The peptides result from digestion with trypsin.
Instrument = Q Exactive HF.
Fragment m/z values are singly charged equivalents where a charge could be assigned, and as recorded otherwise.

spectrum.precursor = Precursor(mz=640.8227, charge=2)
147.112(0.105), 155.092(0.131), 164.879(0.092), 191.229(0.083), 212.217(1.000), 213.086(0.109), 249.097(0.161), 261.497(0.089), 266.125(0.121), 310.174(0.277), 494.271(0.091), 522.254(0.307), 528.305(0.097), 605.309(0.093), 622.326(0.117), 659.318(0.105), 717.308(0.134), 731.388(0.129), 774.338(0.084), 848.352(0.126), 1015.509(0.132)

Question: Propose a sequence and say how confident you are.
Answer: HQGSVLHPDYK 99%

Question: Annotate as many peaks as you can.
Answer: 147.112 = y1 | 310.174 = y2 | 522.254 = y4 | 659.318 = y5 | 1015.509 = y9 | 266.125 = b2 | 622.326 = b6 | 249.097 = b2-NH3 | 605.309 = b6-NH3